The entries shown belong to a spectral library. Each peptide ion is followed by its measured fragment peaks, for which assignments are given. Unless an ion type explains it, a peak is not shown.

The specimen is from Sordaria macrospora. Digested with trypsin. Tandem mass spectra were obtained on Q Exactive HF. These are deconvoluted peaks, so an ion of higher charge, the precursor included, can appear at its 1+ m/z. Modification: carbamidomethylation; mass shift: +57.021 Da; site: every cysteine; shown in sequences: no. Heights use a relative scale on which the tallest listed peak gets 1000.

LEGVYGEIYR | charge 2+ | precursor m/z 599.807
- 84.045  40 [imm(E-H2O)]
- 86.097  449 [imm(L/I)]
- 102.056  50 [imm(E)]
- 136.076  249 [imm(Y)]
- 169.062  12 [int EG-H2O]
- 175.120  122 [y1]
- 187.071  89 [int EG]
- 215.140  538 [a2]
- 243.134  407 [b2]
- 286.141  24 [int EGV]
- 300.156  340 [b3]
- 321.156  63 [y2-NH3]
- 338.184  47 [y2]
- 350.135  47 [int YGE]
- 371.228  137 [a4]
- 399.224  21 [b4]
- 434.237  12 [y3-NH3]
- 451.268  92 [y3]
- 463.220  22 [int YGEI]
- 580.308  46 [y4]
- 637.332  377 [y5]
- 783.369  23 [y6-NH3]
- 800.396  800 [y6]
- 899.463  73 [y7]
- 956.486  1000 [y8]
- 1085.527  208 [y9]
ID confidence: almost certain

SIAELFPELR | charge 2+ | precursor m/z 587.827
- 86.097  268 [imm(L/I)]
- 102.056  30 [imm(E)]
- 120.081  87 [imm(F)]
- 173.094  77 [int AE-CO]
- 173.128  1000 [a2]
- 175.119  83 [y1]
- 201.088  211 [int AE]
- 201.123  445 [b2]
- 215.139  31 [int EL-CO]
- 227.103  33 [int PE]
- 233.164  28 [int LF-CO]
- 243.134  24 [int EL]
- 261.160  15 [int LF]
- 272.160  190 [b3]
- 288.203  179 [y2]
- 314.171  134 [int IAE]
- 373.208  34 [a4]
- 383.190  60 [b4-H2O]
- 401.203  112 [b4]
- 497.274  68 [y4-NH3]
- 514.298  586 [y4]
- 774.452  423 [y6]
- 885.478  23 [y7-H2O]
- 903.494  274 [y7]
- 974.531  840 [y8]
ID confidence: almost certain

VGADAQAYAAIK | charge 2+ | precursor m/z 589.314
- 84.045  218 [imm(Q-NH3)]
- 84.082  415 [imm(K-NH3)]
- 86.097  770 [imm(L/I)]
- 101.071  112 [imm(Q)]
- 129.066  117 [int GA]
- 129.102  841 [a2]
- 130.087  330 [y1-NH3]
- 136.076  1000 [imm(Y)]
- 147.113  653 [y1]
- 157.097  614 [b2]
- 159.077  107 [int AD-CO]
- 187.071  98 [int AD]
- 228.133  81 [b3]
- 244.093  199 [int GAD]
- 258.108  96 [int ADA]
- 260.198  96 [y2]
- 310.177  148 [y6-NH3 2+]
- 315.130  230 [int DAQ]
- 331.235  240 [y3]
- 343.161  215 [b4]
- 402.268  90 [y4]
- 565.333  251 [y5]
- 580.800  258 [prec-NH3 2+]
- 636.370  304 [y6]
- 764.432  196 [y7]
- 830.362  97 [b9-NH3]
- 835.467  327 [y8]
- 950.495  199 [y9]
- 1078.548  411 [y11]
ID confidence: almost certain

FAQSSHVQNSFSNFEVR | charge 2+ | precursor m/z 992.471
- 175.119  59 [y1]
- 191.117  11 [a2]
- 209.140  23 [int HV-CO]
- 219.113  19 [b2]
- 225.099  10 [int SH]
- 237.135  26 [int HV]
- 274.188  91 [y2]
- 312.130  30 [int SSH]
- 347.172  41 [b3]
- 403.229  20 [y3]
- 434.206  12 [b4]
- 503.228  11 [b5-H2O]
- 550.299  28 [y4]
- 630.300  88 [a6]
- 640.285  97 [b6-H2O]
- 658.294  114 [b6]
- 664.340  12 [y5]
- 723.843  22 [y12-NH3 2+]
- 729.368  43 [a7]
- 751.372  56 [y6]
- 757.365  117 [b7]
- 885.421  57 [b8]
- 898.444  52 [y7]
- 983.469  57 [prec-H2O 2+]
- 983.960  147 [prec-NH3 2+]
- 985.477  113 [y8]
- 999.463  38 [b9]
- 1099.517  189 [y9]
- 1209.569  35 [y10-H2O]
- 1210.551  82 [y10-NH3]
- 1227.575  463 [y10]
- 1463.702  288 [y12]
- 1550.730  113 [y13]
- 1637.766  56 [y14]
- 1747.816  78 [y15-H2O]
- 1765.822  59 [y15]
- 1836.858  66 [y16]
- 1983.931  1000 [prec]
ID confidence: almost certain

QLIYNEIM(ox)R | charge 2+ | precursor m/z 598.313
- 84.045  159 [imm(E-H2O)]
- 86.097  1000 [imm(L/I)]
- 101.071  144 [a1]
- 102.055  149 [imm(E)]
- 136.076  802 [imm(Y)]
- 175.119  302 [y1]
- 214.155  490 [a2]
- 224.139  351 [b2-H2O]
- 242.150  427 [b2]
- 564.281  150 [y4]
- 614.325  168 [b5-H2O]
- 678.324  239 [y5]
- 777.387  689 [y6-CH4SO]
- 841.382  529 [y6]
- 890.477  625 [y7-CH4SO]
- 954.466  196 [y7]
ID confidence: almost certain